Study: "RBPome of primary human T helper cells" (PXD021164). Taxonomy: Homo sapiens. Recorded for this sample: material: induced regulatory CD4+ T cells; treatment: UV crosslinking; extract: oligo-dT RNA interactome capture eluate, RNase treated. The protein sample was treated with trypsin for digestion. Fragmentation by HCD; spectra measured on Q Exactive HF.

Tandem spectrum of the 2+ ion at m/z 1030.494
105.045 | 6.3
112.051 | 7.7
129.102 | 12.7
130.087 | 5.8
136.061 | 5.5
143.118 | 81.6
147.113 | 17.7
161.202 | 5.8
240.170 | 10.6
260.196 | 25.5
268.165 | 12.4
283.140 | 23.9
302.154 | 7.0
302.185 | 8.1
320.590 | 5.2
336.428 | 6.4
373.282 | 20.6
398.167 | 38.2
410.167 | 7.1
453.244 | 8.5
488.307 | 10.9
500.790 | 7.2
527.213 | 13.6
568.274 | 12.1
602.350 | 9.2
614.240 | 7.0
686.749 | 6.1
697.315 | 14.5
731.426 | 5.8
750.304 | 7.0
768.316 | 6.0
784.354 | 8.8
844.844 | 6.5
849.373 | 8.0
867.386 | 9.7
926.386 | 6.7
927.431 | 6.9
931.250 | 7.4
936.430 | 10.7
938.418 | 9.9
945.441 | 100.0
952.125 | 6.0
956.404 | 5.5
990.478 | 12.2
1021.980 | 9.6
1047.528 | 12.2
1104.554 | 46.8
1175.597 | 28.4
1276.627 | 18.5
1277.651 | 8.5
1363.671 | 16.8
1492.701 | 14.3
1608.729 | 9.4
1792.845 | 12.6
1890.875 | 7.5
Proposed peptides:
  [Carbamidomethyl]-LPGQDESTAGTSEQNDILK (confidence 0.80)
Neutral mass: 2058.973 Da
Ions assigned:
y1-H2O	129.102
y1-NH3	130.087
a1	143.118
y1	147.113
a2	240.170
y2	260.196
b2	268.165
int. PGQ	283.140
y3	373.282
int. PGQD	398.167
b4	453.244
y4	488.307
int. PGQDE	527.213
b5	568.274
y5	602.350
int. PGQDES	614.240
b6	697.315
b7	784.354
b8-H2O	867.386
y18-H2O^2	936.430
b9-H2O	938.418
y18^2	945.441
prec-NH3^2	1021.980
y9	1047.528
y10	1104.554
y11	1175.597
y12	1276.627
y13	1363.671
y14	1492.701
y17	1792.845